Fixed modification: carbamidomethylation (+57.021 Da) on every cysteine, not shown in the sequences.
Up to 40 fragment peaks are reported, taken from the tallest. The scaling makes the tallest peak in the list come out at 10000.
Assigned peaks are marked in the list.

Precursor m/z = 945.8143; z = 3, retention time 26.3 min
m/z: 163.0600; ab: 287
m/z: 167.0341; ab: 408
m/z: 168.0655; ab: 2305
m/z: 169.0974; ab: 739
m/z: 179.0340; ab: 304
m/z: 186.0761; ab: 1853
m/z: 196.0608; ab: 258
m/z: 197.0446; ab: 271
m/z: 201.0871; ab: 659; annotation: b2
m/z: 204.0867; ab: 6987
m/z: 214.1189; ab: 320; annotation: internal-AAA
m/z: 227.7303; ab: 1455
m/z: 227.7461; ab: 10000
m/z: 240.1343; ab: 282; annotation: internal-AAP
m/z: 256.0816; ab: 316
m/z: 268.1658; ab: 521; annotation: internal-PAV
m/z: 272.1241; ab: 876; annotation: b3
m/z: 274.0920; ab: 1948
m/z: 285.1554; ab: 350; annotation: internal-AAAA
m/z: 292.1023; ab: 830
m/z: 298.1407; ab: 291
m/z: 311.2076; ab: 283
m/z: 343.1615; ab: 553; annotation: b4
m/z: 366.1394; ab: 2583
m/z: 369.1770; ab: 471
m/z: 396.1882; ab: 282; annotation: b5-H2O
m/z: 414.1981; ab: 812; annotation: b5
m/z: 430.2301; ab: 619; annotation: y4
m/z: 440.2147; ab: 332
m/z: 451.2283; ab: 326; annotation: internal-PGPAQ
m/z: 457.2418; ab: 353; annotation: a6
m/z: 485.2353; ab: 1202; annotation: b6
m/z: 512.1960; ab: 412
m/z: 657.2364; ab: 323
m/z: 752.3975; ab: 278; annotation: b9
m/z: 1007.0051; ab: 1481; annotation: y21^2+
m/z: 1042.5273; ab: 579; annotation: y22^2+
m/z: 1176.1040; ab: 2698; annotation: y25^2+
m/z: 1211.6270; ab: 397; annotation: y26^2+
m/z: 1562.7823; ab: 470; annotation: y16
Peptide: AEAAAAPAVAPGPAQPGHVSPTPATTSPGEK
Reliability: 90%
Modified residues: none; Chemical formula: C123H195N35O42; Calculated mass: 2834.4199 Da; Share of listed intensity explained: 29%; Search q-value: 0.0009; Observed mass: 2834.421 Da; Residues whose order the peaks leave open: A1-E2, P7-V9, P11-Q15, P16-S27, P28-K31

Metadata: Proteins were cut into peptides with trypsin. Fragmented by HCD.